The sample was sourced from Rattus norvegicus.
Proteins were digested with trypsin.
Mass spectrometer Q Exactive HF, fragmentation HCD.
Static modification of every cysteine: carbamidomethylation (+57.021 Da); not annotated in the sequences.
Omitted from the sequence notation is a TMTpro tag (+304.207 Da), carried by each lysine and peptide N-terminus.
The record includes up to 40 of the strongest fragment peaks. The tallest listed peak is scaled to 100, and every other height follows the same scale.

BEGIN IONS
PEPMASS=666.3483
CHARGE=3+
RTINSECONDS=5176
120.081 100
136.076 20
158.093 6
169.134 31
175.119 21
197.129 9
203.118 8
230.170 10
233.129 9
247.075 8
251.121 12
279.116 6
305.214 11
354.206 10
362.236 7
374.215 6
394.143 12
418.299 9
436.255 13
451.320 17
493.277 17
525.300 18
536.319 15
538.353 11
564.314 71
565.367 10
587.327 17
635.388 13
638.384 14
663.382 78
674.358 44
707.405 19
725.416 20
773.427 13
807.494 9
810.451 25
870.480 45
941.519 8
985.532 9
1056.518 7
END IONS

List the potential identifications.
MGAVFMDAPVSGGVGAAR (confidence 0.99)

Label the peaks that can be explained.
{"120.08": "Imm-F", "158.09": "y1-NH3", "169.13": "int. PV-CO", "175.12": "y1", "197.13": "int. PV", "247.08": "int. MD", "251.12": "int. FM-CO", "279.12": "int. FM", "305.21": "tag ion", "374.22": "y4", "394.14": "int. FMD", "436.26": "b1", "493.28": "b2", "536.32": "a3", "564.31": "b3", "587.33": "y7", "635.39": "a4", "663.38": "b4", "674.36": "y8", "773.43": "y9", "810.45": "b5", "870.48": "y10", "941.52": "y11", "1056.52": "b7"}

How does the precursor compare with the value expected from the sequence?
Error in ppm: +1.8 (calculated m/z 666.3471).

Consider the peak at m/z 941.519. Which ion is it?
mz=941.519; ion=y11; description=the last 11 residues (APVSGGVGAAR), charge 1+

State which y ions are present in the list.
y1, y4, y7, y8, y9, y10 and y11.